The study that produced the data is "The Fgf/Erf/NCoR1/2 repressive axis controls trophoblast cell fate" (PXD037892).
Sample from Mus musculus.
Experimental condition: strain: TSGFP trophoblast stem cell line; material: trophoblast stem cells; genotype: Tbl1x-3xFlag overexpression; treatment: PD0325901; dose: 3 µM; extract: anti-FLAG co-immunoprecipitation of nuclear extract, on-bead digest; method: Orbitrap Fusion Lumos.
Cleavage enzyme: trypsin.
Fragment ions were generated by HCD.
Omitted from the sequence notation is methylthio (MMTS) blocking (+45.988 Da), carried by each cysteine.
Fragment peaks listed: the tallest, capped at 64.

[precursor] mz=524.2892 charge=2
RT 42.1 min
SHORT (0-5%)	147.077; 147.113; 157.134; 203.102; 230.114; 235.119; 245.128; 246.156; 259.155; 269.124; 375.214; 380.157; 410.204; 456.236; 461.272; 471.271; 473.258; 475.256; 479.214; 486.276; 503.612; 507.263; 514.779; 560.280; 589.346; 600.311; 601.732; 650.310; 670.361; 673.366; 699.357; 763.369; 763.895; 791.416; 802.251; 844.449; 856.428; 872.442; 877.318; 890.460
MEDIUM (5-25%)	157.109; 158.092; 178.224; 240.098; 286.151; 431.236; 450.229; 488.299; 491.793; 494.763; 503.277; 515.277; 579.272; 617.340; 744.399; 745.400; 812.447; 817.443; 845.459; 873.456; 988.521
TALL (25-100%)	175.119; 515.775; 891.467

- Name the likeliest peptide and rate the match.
  RFALEQQR
Conf.: almost certain, 99%
Alternative assignments: none found

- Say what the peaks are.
  m/z 515.775: p-NH3++
m/z 891.467: y_7+
m/z 175.119: y_1+
m/z 617.340: b_5+
m/z 745.400: b_6+
m/z 873.456: b_7+
m/z 431.236: y_3+
m/z 744.399: y_6+
m/z 488.299: b_4+
m/z 157.109: y_1-H2O+
m/z 845.459: a_7+
m/z 286.151: y_2-NH3+
m/z 158.092: y_1-NH3+
m/z 375.214: b_3+
m/z 589.346: a_5+
m/z 673.366: y_5+
m/z 600.311: b_5-NH3+
m/z 560.280: y_4+
m/z 471.271: b_4-NH3+
m/z 856.428: b_7-NH3+

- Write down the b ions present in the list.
  b3, b4, b5, b6 and b7.